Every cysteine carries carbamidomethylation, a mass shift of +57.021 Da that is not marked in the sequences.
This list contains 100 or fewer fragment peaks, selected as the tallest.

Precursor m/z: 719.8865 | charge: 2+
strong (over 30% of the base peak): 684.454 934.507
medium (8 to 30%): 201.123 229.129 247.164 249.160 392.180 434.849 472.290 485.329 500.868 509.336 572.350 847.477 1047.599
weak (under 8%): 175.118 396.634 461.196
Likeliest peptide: DLYLSFQGLLNR
How sure: 0.90
PTMs: none | Elemental formula: C66H103N17O19 | Theoretical neutral mass: 1437.7616 Da | Share of listed intensity explained: 44% | Bond coverage: 5 of 11 | From protein: (thale cress) hypothetical protein (At1g16520, A0A178W1A5) | Neutral mass: 1437.758 Da
Fragment ions:
- 175.118: y1 +R
- 572.350: y5
- 847.477: y7 +FQ
- 934.507: y8 +S
- 1047.599: y9 +L
- 392.180: b3 +DLY
- 201.123: a2

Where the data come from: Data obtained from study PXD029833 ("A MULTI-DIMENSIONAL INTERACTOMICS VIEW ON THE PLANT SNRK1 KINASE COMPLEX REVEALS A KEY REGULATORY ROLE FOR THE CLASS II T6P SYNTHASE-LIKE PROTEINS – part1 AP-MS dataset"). The sample derives from Arabidopsis thaliana. The protein sample was treated with trypsin for digestion.